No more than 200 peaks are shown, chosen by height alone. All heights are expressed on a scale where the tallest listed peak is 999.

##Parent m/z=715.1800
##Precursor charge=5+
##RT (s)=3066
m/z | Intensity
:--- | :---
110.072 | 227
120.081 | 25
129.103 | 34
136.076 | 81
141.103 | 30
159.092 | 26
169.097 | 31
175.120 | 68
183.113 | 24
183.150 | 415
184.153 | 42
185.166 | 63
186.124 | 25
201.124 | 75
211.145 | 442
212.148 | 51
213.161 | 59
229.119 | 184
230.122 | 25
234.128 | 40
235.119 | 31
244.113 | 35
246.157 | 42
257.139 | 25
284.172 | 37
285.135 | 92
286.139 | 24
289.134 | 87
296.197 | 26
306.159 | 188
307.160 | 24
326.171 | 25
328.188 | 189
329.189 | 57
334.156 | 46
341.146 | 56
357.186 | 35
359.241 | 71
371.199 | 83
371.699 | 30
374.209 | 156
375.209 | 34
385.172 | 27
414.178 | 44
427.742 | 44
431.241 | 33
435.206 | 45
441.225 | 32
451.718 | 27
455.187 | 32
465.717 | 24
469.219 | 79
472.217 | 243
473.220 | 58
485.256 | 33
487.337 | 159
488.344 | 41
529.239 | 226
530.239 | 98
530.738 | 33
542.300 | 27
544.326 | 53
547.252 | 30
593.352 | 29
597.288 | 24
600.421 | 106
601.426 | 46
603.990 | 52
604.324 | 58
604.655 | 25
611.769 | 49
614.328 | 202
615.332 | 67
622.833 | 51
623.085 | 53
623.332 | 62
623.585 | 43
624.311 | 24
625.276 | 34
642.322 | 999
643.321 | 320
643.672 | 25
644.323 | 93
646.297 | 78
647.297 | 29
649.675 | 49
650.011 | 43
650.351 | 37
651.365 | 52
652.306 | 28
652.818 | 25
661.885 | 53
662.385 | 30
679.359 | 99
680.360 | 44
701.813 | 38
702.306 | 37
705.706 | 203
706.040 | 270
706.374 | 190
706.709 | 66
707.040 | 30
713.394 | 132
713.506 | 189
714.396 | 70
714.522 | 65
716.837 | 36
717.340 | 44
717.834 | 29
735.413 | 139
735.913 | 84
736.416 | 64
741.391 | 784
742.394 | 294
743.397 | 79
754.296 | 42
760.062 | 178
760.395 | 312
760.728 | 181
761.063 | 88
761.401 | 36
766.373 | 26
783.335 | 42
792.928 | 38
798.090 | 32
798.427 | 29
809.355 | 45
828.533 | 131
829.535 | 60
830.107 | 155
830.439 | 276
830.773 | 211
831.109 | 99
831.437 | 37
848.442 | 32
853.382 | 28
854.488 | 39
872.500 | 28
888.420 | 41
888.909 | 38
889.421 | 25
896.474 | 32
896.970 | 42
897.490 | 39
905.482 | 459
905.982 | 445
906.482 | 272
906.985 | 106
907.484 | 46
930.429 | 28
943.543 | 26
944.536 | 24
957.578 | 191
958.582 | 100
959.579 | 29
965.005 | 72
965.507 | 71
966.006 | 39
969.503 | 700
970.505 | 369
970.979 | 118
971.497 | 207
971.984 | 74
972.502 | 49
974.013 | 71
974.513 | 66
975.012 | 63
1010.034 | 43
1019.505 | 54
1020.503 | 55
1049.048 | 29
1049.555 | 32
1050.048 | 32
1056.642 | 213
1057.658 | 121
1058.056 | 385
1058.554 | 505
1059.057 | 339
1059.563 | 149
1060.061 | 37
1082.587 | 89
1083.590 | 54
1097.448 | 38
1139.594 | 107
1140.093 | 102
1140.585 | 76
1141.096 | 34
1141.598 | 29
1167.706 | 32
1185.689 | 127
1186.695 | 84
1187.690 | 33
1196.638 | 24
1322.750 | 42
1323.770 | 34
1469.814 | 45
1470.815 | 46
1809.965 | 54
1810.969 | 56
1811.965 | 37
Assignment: RAEDGIVLDLPLYPAHPQDFHEVEDLIKTAIG
Certainty: 90%
Chemical formula: C162H251N41O50 | Theoretical neutral mass: 3570.8358 Da | Error: +7.8 ppm | Explained intensity: 34% | Bond coverage: 8 of 31 | Taxon: Homo sapiens
Peak labels: 110.072 [imm H], 120.081 [imm F], 136.076 [imm Y], 286.139 [internal DGI], 306.159 [internal PAH], 307.160 [internal PAH+i], 326.171 [internal DLP], 328.188 [internal VLD], 329.189 [internal VLD+i], 341.146 [internal PQD], 357.186 [b3], 371.199 [b7^2], 371.699 [b7^2+i], 374.209 [internal PLY], 375.209 [internal PLY+i], 414.178 [internal FHE], 427.742 [b8^2], 455.187 [b4-17], 469.219 [internal YPAH], 472.217 [b4], 473.220 [b4+i], 485.256 [b9^2], 529.239 [b5], 530.239 [b5+i], 542.300 [internal PLYPA], 614.328 [a6], 615.332 [a6+i], 624.311 [b6-18], 625.276 [internal PQDFH], 642.322 [b6], 643.321 [b6+i], 644.323 [b6+2i], 646.297 [internal PAHPQD], 647.297 [internal PAHPQD+i], 679.359 [internal PLYPAH], 680.360 [internal PLYPAH+i], 713.394 [a7], 714.396 [a7+i], 741.391 [b7], 742.394 [b7+i], 743.397 [b7+2i], 969.503 [b9], 970.505 [b9+i], 1082.587 [b10], 1083.590 [b10+i]

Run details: The specimen is from Homo sapiens. Peptide fragmentation: HCD.